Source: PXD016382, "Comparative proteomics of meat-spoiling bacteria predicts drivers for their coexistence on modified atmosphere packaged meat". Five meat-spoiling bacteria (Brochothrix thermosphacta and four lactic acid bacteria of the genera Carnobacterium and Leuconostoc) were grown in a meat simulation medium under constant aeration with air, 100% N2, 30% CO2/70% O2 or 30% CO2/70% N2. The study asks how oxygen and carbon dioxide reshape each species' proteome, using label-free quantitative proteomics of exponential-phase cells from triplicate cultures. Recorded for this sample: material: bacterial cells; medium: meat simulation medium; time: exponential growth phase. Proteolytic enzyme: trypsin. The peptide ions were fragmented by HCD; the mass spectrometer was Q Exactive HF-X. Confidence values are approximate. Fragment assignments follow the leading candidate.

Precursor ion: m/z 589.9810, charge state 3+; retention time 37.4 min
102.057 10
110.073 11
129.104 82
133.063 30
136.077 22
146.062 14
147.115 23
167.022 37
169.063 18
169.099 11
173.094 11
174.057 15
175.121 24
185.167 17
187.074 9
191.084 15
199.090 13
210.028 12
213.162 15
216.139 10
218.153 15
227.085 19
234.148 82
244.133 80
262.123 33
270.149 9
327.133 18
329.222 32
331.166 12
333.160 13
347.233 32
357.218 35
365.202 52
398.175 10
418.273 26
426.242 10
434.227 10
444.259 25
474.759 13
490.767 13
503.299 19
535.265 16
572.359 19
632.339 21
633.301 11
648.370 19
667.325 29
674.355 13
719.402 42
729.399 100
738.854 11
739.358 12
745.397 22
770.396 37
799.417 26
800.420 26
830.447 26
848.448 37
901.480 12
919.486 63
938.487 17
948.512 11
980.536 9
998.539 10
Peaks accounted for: 175.12 -> y1, 503.30 -> y4, 632.34 -> y5, 729.40 -> y6, 365.20 -> y6++, 830.45 -> y7, 901.48 -> y8, 998.54 -> y9, 770.40 -> b7, 434.23 -> b8++, 938.49 -> b9, 980.54 -> y9-H2O, 490.77 -> y9-H2O++, 270.15 -> int. PAT, 327.13 -> int. PND, 398.18 -> int. APND, 102.06 -> immonium E
Call: KIMAPNDPATPENTLR
Confidence in the match: almost certain
Modifications: none
Share of listed intensity explained: 26%
Bond coverage: 7 of 15
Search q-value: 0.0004
Termini: one end was not made by the enzyme